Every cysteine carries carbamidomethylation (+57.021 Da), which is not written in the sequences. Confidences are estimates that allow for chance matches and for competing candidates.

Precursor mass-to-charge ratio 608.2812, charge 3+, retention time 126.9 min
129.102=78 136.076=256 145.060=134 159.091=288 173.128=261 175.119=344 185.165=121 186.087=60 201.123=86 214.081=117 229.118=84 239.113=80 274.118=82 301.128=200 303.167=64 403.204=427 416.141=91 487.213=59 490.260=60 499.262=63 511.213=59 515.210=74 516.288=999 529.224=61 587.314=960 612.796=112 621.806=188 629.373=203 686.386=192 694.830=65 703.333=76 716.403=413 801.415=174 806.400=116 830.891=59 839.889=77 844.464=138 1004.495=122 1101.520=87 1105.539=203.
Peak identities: 516.288 -> y4, 403.204 -> y3, 716.403 -> y6, 175.119 -> y1, 159.091 -> imm(W), 173.128 -> int SI-CO, 136.076 -> imm(Y), 1105.539 -> y10, 629.373 -> y5, 301.128 -> int YH, 621.806 -> y11 2+, 844.464 -> y8, 145.060 -> b2, 1004.495 -> y9, 214.081 -> b3-H2O, 612.796 -> y11-H2O 2+, 201.123 -> int SI, 274.118 -> int SW, 239.113 -> int HT, 839.889 -> y14 2+, 703.333 -> y12 2+, 499.262 -> y4-NH3, 830.891 -> y14-H2O 2+
Sequences that fit: {"GSSWYHTCGASIINNR": 0.99}
Formula: C77H115N25O25S
Calculated monoisotopic mass: 1821.8217 Da
Mass error: +0.1 ppm
Intensity explained: 67%
Cleavages seen: 11 of 15
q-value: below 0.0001
Protein: Peptidase S1 domain-containing protein (TRIADDRAFT_63088, B3RNH0)
Position in protein: 73-88
Neutral mass: 1821.822 Da

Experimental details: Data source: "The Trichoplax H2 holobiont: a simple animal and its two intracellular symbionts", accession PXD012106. Derived from Trichoplax sp. H2. Experimental condition: material: whole animals. Proteolysis was carried out with trypsin. MS instrument: Q Exactive | fragmentation: HCD.